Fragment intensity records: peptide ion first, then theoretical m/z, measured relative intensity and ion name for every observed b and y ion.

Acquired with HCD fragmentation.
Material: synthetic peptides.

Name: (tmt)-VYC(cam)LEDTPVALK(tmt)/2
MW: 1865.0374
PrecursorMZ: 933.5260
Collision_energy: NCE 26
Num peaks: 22
329.239 49 b1
376.276 48 y1
489.360 25 y2
492.302 24 b2
560.397 28 y3
652.333 17 b3
659.465 4 y4
756.518 55 y5
765.417 19 b4
769.410 2 y11++
857.566 95 y6
894.459 25 b5
972.593 23 y7
1009.486 100 b6
1101.635 21 y8
1110.534 42 b7
1214.719 12 y9
1306.655 18 b9
1374.750 16 y10
1377.692 16 b10
1490.776 21 b11
1537.813 34 y11

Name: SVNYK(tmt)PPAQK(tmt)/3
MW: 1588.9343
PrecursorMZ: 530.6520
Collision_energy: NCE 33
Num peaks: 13
187.108 28 b2
301.151 13 b3
336.716 18 y4++
376.276 27 y1
385.242 90 y5++
504.334 19 y2
563.871 23 y6++
575.371 16 y3
645.403 11 y7++
672.424 41 y4
702.424 16 y8++
769.477 100 y5
821.472 23 b5

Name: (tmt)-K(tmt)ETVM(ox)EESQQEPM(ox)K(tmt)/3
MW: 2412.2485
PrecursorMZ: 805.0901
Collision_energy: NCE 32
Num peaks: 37
262.159 1 y2++
294.218 1 b1++
310.686 38 y3++
358.739 7 b2++
376.276 22 y1
409.263 8 b3++
439.236 2 y5++
458.797 12 b4++
503.265 1 y6++
523.311 7 y2
532.315 10 b5++
546.781 2 y7++
587.428 4 b1
596.836 16 b6++
620.364 100 y3
661.357 35 b7++
704.873 23 b8++
716.471 4 b2
749.406 27 y4
768.903 36 b9++
817.518 4 b3
832.932 47 b10++
877.465 15 y5
897.453 72 b11++
916.587 9 b4
945.980 2 b12++
1005.524 5 y6
1019.497 1 b13++
1063.622 2 b5
1092.556 9 y7
1192.665 4 b6
1221.598 2 y8
1321.707 6 b7
1350.641 2 y9
1408.739 5 b8
1536.798 4 b9
1793.899 2 b11

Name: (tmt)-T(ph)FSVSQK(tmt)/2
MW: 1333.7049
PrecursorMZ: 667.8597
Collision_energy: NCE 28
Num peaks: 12
376.276 49 y1
411.184 100 b1
504.334 25 y2
558.253 13 b2
591.366 80 y3
645.285 8 b3
690.435 38 y4
744.353 13 b4
777.467 42 y5
831.385 4 b5
924.535 78 y6
959.444 5 b6

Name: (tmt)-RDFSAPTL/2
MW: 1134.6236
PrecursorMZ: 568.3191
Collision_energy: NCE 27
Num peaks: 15
132.102 6 y1
233.150 10 y2
330.202 93 y3
368.203 11 b4++
386.271 3 b1
401.239 8 y4
403.722 40 b5++
452.248 48 b6++
501.298 32 b2
502.772 100 b7++
635.340 9 y6
648.367 2 b3
735.399 7 b4
806.436 40 b5
1004.536 3 b7

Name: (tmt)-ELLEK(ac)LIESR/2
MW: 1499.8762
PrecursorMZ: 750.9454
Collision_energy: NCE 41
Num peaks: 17
175.119 46 y1
262.151 100 y2
359.213 72 b1
391.194 10 y3
442.768 3 b5++
472.297 40 b2
504.278 9 y4
585.381 34 b3
617.362 8 y5
714.424 36 b4
787.467 15 y6
884.529 35 b5
916.510 8 y7
997.613 12 b6
1029.594 6 y8
1142.678 5 y9
1326.772 4 b9

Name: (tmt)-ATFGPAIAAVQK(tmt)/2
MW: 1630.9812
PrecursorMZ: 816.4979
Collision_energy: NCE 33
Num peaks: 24
301.207 98 b1
376.276 91 y1
402.255 100 b2
504.334 99 y2
513.829 4 y8++
542.340 2 y9++
549.323 78 b3
603.403 51 y3
606.345 95 b4
674.440 59 y4
703.398 8 b5
745.477 93 y5
774.435 58 b6
858.561 26 y6
887.519 58 b7
929.598 6 y7
958.556 38 b8
1026.651 48 y8
1029.593 39 b9
1083.672 53 y9
1128.661 27 b10
1230.741 24 y10
1256.720 11 b11
1331.788 23 y11

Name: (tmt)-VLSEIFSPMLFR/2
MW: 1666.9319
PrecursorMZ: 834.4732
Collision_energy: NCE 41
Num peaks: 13
175.119 91 y1
329.239 95 b1
442.323 36 b2
529.355 37 b3
658.397 100 b4
663.365 26 y5
771.481 68 b5
897.465 15 y7
918.550 26 b6
1005.582 25 b7
1010.549 27 y8
1226.624 32 y10
1339.708 47 y11

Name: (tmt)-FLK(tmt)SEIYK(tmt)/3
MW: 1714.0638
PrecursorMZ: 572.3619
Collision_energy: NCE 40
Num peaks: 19
376.276 56 y1
377.239 68 b1
424.294 22 b3++
467.810 12 b4++
490.323 37 b2
532.331 100 b5++
539.339 79 y2
588.873 32 b6++
613.381 26 y6++
652.423 51 y3
669.924 39 y7++
670.405 39 b7++
781.466 83 y4
847.581 6 b3
868.498 60 y5
934.613 4 b4
1063.655 20 b5
1176.739 7 b6
1339.803 4 b7